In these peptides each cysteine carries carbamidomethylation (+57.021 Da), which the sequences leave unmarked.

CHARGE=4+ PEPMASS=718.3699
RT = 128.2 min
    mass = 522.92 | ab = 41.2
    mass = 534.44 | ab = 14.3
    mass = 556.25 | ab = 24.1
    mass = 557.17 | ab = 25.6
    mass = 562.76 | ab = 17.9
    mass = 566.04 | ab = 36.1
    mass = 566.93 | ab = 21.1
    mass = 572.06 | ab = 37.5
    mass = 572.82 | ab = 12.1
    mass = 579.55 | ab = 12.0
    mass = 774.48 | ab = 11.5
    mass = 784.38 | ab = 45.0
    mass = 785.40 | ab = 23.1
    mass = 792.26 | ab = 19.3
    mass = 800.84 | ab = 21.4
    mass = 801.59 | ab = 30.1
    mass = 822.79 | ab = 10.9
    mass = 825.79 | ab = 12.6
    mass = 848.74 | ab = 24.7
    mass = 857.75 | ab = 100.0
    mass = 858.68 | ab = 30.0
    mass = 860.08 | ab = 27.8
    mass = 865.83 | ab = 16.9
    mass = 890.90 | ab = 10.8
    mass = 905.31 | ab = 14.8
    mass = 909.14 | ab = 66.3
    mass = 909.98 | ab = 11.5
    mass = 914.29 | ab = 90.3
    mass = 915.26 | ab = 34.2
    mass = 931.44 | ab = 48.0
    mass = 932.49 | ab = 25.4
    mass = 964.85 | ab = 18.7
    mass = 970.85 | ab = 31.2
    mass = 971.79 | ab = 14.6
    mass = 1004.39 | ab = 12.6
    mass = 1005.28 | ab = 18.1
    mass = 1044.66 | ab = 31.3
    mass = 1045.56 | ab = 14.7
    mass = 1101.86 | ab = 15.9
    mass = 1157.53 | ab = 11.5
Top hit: YLQLHEIDKDPM(+15.99)TLIIM(+15.99)DIDFFK
Confidence in the match: 0.90
Calculated mass: 2869.4282 Da | Precursor mass error: +7.8 ppm | Protein: diguanylate cyclase (B9G79_11600, A0A1Z3N9L6) | Protein's organism: Bdellovibrio bacteriovorus | Stretches of unproven order: Y1-Q3, L4-T13, M17-D18, D20-F22
Fragment annotation:
556.25 y4
931.44 y7
522.92 y8^2+
1157.53 y9
822.79 y20^3+
800.84 b13^2+
857.75 b14^2+
572.06 b14^3+
914.29 b15^2+
970.85 b16^2+
1101.86 b18^2+
909.14 b22^3+
784.38 y6 or b6
865.83 y14^2+ or y21^3+
932.49 y7 isotope

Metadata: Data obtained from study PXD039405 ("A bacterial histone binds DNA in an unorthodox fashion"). Sample details: organism: Bdellovibrio bacteriovorus; material: cells; extract: sucrose gradient top fraction (soluble cytosolic proteins); method: LTQ Orbitrap Velos, CID, 120 min stepped gradient. Proteins were subjected to digestion with trypsin. Fragmentation was done with CID. MS2 resolution: low (0.5 m/z tolerance).